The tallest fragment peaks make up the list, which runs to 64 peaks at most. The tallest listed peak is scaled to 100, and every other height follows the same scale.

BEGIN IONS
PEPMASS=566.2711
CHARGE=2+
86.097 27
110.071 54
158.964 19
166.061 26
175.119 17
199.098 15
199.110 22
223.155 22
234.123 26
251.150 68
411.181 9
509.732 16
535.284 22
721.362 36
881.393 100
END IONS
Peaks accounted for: 86.097 = Imm-L/I | 110.071 = Imm-H | 175.119 = y1 | 223.155 = a2 | 251.150 = b2 | 411.181 = b3 | 509.732 = y8++ | 535.284 = y5 | 721.362 = y6 | 881.393 = y7
Possible peptides: {"LHC(cam)WSVSSR": "almost certain"}
Formula: C48H74N16O14S
Calculated monoisotopic mass: 1130.5291 Da
Mass error: -1.3 ppm
Intensity explained: 77%
Source protein: Resistin (Retn, F7EKN8)
Position in protein: 53-61
Neutral mass: 1130.528 Da
Cleavage: one end was not made by the enzyme

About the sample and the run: The analysed material came from Rattus norvegicus. Recorded for this sample: method: nanoLC-MS/MS, data-dependent acquisition, label-free. The peptides come from proteins digested with trypsin.